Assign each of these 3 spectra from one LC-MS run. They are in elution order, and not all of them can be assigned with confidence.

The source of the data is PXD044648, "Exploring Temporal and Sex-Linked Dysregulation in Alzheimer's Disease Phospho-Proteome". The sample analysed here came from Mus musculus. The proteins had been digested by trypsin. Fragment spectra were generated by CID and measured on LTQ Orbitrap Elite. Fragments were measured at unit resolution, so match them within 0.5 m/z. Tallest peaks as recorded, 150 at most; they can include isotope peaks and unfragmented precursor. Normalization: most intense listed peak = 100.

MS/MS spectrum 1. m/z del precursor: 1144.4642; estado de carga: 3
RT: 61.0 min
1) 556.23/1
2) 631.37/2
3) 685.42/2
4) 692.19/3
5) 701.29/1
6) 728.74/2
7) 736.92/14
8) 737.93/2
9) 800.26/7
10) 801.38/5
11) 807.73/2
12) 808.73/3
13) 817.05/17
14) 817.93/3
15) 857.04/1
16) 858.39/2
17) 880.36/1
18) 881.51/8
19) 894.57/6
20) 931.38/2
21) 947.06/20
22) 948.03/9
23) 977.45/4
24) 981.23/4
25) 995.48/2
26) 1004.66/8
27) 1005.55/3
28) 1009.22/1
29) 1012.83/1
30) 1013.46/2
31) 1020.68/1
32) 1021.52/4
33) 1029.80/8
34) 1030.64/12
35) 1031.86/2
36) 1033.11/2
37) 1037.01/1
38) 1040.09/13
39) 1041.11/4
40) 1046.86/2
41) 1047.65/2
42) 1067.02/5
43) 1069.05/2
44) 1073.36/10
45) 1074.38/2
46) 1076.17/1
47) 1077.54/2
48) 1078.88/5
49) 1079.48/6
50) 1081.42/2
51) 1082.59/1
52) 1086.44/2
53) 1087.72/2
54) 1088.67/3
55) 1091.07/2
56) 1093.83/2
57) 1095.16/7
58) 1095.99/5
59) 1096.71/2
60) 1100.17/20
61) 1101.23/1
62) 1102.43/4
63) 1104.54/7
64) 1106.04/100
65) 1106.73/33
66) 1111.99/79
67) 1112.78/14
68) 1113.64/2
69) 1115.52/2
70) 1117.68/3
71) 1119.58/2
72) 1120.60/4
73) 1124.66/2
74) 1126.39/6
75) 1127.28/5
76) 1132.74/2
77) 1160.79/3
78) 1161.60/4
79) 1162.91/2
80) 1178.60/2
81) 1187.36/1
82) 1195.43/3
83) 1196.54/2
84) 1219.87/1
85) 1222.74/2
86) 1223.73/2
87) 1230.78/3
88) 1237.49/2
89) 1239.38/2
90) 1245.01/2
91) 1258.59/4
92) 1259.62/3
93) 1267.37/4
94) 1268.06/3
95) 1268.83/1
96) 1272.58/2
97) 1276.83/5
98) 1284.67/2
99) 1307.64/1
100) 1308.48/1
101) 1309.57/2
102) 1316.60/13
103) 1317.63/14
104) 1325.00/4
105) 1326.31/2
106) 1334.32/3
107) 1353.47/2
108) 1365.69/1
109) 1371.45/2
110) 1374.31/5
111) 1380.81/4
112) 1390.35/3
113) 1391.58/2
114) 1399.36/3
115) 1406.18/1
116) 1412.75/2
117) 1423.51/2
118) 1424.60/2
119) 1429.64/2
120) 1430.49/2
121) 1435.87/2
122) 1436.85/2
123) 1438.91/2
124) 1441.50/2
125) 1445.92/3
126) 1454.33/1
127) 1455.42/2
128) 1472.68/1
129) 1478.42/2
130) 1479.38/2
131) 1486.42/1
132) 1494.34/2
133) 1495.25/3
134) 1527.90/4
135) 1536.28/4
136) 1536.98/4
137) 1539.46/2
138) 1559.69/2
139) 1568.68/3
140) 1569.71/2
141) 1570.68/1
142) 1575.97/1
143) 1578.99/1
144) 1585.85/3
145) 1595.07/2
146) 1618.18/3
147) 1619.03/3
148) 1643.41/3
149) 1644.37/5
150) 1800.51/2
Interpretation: VPTEEEDGSS(ph)LEADMEC(cam)PNQRPTESSDVDK - moderate, 65% / VPTEEEDGS(ph)SLEADMEC(cam)PNQRPTESSDVDK - very low, 35%
Peak assignments for the leading candidate:
* 736.92 = y19 3+ or y13 2+
* 800.26 = b7
* 817.05 = y14 2+
* 881.51 = y15 2+
* 947.06 = y16 2+
* 977.45 = y9
* 1004.66 = y17 2+
* 1040.09 = y18 2+
* 1073.36 = y28-H2O 3+
* 1104.54 = y19 2+
* 1111.99 = precursor-H3PO4 3+
* 1115.52 = y10-H2O
* 1126.39 = b11-H3PO4
* 1127.28 = b11-H3PO4 isotope
* 1316.60 = y23 2+
* 1539.46 = b14
* 1585.85 = b28 2+

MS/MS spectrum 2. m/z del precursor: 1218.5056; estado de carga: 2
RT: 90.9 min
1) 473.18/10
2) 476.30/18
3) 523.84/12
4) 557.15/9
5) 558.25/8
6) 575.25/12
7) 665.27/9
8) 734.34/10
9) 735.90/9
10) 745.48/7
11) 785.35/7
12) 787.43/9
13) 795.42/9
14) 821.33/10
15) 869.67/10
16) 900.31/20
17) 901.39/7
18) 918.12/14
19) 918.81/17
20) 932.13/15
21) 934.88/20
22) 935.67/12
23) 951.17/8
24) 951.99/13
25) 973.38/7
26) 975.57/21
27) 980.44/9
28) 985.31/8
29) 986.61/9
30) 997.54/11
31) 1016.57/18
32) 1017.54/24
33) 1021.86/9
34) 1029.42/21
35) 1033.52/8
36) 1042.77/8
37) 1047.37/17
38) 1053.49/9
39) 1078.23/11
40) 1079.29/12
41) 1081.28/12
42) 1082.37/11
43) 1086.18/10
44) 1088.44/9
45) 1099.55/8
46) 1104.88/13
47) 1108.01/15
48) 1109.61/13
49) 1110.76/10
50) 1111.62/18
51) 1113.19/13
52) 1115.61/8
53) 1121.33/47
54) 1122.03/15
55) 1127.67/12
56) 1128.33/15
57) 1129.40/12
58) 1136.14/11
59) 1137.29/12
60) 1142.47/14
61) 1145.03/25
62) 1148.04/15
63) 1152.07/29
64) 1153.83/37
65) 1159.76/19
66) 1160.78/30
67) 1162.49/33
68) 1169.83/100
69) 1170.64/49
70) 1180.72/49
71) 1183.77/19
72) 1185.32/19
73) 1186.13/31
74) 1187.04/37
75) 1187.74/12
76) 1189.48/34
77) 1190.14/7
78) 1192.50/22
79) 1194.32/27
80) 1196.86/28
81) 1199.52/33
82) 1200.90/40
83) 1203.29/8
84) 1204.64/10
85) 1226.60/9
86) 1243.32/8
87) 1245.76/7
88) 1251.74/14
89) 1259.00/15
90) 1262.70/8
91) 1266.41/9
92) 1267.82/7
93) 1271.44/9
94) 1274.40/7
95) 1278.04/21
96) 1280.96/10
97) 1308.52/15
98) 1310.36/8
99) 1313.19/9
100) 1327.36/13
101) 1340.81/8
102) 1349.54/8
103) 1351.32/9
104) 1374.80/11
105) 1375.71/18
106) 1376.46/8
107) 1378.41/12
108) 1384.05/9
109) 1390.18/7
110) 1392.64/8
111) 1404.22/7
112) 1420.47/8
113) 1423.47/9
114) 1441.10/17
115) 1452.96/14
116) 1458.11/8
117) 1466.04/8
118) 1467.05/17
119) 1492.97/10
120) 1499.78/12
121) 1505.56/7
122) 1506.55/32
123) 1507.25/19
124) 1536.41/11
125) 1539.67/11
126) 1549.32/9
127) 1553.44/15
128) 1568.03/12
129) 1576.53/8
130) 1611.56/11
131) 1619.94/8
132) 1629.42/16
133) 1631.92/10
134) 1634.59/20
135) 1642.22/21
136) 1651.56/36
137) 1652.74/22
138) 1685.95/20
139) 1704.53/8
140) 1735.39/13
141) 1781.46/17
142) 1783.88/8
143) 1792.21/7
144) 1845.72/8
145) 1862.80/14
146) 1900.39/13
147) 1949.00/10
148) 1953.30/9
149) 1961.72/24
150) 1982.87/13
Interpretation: (ac)-ASGDDSPIFEDDES(ph)PLYSLEK - high, 85% / (ac)-ASGDDSPIFEDDESPLYS(ph)LEK - very low, 10%
Peak assignments for the leading candidate:
* 476.30 = y4
* 557.15 = b6-H2O
* 575.25 = b6
* 785.35 = b8
* 1016.57 = y8
* 1033.52 = a10
* 1169.83 = precursor-H3PO4 2+
* 1375.71 = y11
* 1392.64 = a13
* 1420.47 = b13
* 1651.56 = y13
* 1652.74 = y13 isotope
* 1862.80 = b17-H3PO4
* 1949.00 = y16

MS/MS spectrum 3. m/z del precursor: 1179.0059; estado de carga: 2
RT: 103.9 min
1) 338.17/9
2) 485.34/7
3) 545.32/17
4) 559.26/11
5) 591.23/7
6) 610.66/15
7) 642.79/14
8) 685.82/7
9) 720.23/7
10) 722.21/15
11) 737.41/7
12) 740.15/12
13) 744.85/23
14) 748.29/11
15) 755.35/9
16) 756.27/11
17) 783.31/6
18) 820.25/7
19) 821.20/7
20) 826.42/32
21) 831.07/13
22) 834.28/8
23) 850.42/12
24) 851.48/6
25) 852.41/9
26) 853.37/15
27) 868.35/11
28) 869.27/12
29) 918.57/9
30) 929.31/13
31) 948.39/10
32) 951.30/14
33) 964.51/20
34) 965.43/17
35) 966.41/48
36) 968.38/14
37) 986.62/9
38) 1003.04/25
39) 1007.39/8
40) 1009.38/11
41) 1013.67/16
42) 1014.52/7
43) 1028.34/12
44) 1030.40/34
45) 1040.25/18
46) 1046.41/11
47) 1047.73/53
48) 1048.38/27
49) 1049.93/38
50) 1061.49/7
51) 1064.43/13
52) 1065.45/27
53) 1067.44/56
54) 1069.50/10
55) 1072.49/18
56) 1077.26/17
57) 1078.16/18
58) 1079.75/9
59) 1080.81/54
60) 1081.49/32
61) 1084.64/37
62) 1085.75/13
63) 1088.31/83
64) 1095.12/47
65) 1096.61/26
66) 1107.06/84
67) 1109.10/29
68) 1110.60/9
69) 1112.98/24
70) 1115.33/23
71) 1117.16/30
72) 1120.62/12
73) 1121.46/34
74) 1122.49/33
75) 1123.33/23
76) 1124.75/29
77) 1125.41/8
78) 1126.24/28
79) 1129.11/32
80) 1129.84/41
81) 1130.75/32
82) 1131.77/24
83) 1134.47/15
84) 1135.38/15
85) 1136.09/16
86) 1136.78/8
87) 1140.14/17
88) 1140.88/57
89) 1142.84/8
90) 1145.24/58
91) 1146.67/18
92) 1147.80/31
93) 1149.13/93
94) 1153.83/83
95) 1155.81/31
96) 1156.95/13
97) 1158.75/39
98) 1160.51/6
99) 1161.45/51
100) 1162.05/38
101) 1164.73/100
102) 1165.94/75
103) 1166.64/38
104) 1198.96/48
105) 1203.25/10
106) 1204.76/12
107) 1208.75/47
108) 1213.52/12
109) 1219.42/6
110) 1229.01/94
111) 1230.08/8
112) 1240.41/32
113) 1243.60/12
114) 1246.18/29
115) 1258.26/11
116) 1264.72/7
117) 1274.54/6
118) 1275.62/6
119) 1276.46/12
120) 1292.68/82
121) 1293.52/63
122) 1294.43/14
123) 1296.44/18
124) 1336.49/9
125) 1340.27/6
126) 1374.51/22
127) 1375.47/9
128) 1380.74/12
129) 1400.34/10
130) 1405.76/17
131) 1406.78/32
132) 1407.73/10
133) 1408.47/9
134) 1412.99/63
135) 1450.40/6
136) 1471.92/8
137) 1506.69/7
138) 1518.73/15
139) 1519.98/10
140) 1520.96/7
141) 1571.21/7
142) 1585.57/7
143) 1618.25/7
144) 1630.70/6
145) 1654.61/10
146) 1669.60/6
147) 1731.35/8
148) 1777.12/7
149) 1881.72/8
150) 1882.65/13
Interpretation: IFDYSPLDPTQDFNT(ph)QM(ox)TK - very low, 25% / IFDYSPLDPTQDFNTQM(ox)T(ph)K - very low, 25% / IFDYSPLDPT(ph)QDFNTQM(ox)TK - very low, 10%
Peak assignments for the leading candidate:
* 1080.81 = y8
* 1110.60 = y9-H3PO4
* 1129.84 = precursor-H3PO4 2+
* 1208.75 = y9
* 1406.78 = y11
* 1407.73 = y11 isotope